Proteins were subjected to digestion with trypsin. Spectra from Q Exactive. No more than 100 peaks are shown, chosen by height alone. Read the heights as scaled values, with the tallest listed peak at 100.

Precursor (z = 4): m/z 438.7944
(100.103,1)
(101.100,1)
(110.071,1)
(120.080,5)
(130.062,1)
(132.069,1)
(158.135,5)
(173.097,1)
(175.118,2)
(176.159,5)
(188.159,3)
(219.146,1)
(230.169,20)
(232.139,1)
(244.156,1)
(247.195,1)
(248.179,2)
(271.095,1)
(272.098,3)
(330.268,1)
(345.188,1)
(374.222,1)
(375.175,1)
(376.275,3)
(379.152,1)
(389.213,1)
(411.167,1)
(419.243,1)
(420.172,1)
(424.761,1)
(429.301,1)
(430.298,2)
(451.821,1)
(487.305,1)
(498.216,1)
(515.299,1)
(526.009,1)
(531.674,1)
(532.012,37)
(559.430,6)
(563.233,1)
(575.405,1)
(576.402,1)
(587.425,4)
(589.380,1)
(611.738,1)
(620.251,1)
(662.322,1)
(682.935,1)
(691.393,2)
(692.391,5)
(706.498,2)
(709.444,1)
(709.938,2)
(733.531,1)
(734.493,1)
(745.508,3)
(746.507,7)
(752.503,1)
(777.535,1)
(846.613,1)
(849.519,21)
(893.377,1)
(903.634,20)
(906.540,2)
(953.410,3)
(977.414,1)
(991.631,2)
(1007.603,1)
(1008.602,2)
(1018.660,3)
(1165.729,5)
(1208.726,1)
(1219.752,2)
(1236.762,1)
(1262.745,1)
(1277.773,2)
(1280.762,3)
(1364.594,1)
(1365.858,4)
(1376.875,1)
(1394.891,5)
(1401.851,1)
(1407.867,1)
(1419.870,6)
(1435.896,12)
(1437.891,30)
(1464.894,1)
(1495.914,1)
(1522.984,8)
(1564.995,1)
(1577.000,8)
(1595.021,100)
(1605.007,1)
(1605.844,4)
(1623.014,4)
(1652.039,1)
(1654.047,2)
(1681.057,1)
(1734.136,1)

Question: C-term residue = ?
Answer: Lysine, i.e. K.

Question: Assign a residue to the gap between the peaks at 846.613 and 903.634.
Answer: The residue matching the gap of 57.021 is glycine (G), residue mass 57.021.

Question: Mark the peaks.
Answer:
- y1 +K[+229.1629], 376.275
- y2 +K[+229.1629], 733.531
- y3 +L, 846.613
- y4 +G, 903.634
- y5 +D, 1018.660
- y6 +F, 1165.729
- b1 +[+229.1629]-K[+229.1629], 587.425
- b2 +F, 734.493
- b3 +D, 849.519
- b4 +G, 906.540
- b6 +LK[+229.1629], 1376.875
- a1, 559.430
- a2, 706.498
- imm. F, 120.080
- intact tag, 230.169

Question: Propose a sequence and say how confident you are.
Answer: [+229.1629]-K[+229.1629]FDGLK[+229.1629]K[+229.1629] [99%]

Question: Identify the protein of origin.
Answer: ADF-H domain-containing protein (NEMVEDRAFT_v1g236760, A7RYS8), residues 129 to 135.

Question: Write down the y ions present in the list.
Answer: y1, y2, y3, y4, y5 and y6.